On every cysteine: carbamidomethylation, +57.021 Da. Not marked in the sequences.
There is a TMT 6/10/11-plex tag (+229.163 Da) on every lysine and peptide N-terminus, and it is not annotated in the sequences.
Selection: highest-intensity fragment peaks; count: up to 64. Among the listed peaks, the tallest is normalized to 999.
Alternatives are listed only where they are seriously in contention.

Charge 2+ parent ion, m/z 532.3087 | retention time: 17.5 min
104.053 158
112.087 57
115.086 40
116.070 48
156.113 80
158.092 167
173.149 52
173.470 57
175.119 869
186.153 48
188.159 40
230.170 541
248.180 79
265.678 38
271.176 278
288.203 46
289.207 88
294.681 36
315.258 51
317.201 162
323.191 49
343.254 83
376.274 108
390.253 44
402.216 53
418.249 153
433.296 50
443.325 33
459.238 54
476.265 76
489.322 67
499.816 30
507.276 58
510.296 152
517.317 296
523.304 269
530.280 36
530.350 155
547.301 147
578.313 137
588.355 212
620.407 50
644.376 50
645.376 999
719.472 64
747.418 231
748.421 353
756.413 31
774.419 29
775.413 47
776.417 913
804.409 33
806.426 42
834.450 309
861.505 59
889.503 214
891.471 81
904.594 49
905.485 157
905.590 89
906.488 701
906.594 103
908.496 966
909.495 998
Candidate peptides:
#1 STVAGMLR | high, 99%
Mods: only the fixed ones
Chemical formula: C42[13C]4H83N12[15N]O13S
Matched intensity: 56%
Bond coverage: 7 of 7
Protein match: Metalloendopeptidase-like protein (CTHT_0036690, G0S7K9)
Location: 380-387
Precursor neutral mass: 1062.603 Da
Residues the ladder does not order: none
What each peak is:
104.053 immonium M
112.087 immonium R-NH3
158.092 y1-NH3
175.119 y1
230.170 tag ion
271.176 y2-NH3
288.203 y2
289.207 a1
317.201 b1
390.253 a2
402.216 y3-NH3
418.249 b2
459.238 y4-NH3
476.265 y4
489.322 a3
517.317 b3
523.304 precursor-H2O(2+)
530.280 y5-NH3
547.301 y5
588.355 b4
645.376 b5
747.418 y7
748.421 a6
776.417 b6
861.505 a7
889.503 b7

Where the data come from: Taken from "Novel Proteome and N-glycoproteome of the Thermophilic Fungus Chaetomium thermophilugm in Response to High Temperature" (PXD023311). This one is from Thermochaetoides thermophila. Recorded for this sample: strain: CGMCC 3.17990; material: mycelium; medium: CCM medium; time: 3 days growth; temperature: 30, 50 and 55 °C mixed in one TMT set; fraction: 7. The proteins were cleaved with trypsin. Precursors were fragmented using HCD; instrument: Q Exactive Plus.